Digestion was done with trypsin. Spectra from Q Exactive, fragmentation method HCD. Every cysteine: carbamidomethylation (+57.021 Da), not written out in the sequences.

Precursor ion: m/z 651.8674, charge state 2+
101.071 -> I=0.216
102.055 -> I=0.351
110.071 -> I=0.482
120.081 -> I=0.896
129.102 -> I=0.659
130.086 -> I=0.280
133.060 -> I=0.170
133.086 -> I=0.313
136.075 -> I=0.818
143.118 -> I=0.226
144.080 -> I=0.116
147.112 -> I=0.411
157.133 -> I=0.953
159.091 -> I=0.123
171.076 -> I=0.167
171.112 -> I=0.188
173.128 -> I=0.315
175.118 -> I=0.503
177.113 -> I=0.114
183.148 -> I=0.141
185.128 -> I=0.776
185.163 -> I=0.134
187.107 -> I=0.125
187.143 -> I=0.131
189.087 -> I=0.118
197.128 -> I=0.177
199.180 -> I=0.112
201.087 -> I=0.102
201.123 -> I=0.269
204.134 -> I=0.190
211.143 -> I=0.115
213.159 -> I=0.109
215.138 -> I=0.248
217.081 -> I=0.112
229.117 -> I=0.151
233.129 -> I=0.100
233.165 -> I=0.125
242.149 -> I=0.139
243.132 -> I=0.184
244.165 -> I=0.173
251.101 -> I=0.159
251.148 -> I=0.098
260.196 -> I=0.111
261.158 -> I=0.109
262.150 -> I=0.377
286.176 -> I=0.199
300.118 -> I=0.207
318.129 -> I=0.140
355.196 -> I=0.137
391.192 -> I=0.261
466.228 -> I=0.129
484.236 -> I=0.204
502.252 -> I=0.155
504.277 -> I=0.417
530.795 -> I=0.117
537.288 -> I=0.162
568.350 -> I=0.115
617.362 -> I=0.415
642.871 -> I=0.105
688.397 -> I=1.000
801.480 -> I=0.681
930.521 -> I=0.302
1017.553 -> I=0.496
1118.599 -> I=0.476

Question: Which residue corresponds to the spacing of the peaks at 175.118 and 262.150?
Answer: Between the peaks lies a gap of 87.032, matching serine (S), for which the residue mass is 87.032.

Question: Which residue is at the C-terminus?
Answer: Residue: arginine (R).

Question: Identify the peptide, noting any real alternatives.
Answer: ALTSEIALLQ[+0.9840]SR, 99%

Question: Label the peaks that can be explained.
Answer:
| m/z | ion |
|---|---|
| 175.118 | y1 |
| 262.150 | y2 |
| 391.192 | y3 |
| 504.277 | y4 |
| 617.362 | y5 |
| 688.397 | y6 |
| 801.480 | y7 |
| 930.521 | y8 |
| 1017.553 | y9 |
| 1118.599 | y10 |
| 185.128 | b2 |
| 286.176 | b3 |
| 502.252 | b5 |
| 355.196 | b4-H2O |
| 484.236 | b5-H2O |
| 157.133 | a2 |
| 171.076 | internal-TS-H2O |
| 187.143 | internal-LT-CO |
| 189.087 | internal-TS |
| 197.128 | internal-LT-H2O |
| 215.138 | internal-LT |
| 217.081 | internal-SE |
| 243.132 | internal-EI |
| 300.118 | internal-TSE-H2O |
| 318.129 | internal-TSE |
| 102.055 | E immonium |

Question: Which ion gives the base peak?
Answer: Peak at m/z 688.397, assigned y6: the last 6 residues (ALLQSR), charge 1+.

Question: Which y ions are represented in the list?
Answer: y1, y2, y3, y4, y5, y6, y7, y8, y9 and y10.

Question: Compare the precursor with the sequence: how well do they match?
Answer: The calculated value is m/z 651.8668, and the resulting error is +0.9 ppm.